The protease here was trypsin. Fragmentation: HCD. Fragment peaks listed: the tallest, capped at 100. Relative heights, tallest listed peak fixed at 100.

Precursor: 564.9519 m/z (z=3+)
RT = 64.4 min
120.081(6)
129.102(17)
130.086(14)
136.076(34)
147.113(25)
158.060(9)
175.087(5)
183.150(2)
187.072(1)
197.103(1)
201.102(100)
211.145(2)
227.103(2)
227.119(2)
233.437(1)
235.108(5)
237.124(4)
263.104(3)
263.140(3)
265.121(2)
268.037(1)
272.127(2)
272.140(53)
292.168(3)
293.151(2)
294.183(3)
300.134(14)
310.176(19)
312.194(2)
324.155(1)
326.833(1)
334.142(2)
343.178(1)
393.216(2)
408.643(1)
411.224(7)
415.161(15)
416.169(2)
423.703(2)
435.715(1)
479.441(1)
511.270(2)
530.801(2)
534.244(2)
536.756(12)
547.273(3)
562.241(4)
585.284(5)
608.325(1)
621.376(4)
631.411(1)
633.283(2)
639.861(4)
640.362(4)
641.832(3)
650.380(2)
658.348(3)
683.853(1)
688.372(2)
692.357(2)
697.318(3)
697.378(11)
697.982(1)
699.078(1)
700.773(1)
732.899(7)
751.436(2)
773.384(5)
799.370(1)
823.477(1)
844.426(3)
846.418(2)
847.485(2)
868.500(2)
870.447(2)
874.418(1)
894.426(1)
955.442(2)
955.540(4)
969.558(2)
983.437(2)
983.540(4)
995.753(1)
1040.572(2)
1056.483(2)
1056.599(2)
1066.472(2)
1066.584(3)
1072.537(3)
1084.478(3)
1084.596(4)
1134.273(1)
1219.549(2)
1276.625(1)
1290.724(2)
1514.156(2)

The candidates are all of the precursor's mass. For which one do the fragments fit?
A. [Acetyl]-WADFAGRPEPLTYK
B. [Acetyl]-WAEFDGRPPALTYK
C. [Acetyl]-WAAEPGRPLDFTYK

It's A: [Acetyl]-WADFAGRPEPLTYK.

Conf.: firm
Fragment matches: a1 (201.102); a2 (272.140); imm. Y (136.076); y1 (147.113); y2 (310.176); y1-H2O (129.102); b3 (415.161); b2 (300.134); y1-NH3 (130.086); y3 (411.224); imm. F (120.081); int. DF-CO (235.108); int. TY-CO (237.124); int. DF (263.104); int. PLT-H2O (294.183); y2-H2O (292.168); b7²⁺ (423.703); y9²⁺ (530.801); int. PLT (312.194); int. PL-CO (183.150); int. TY (265.121); int. ADF (334.142); int. PE (227.103); int. PL (211.145); y2-NH3 (293.151); y3-H2O (393.216); int. AD (187.072); int. PEP (324.155)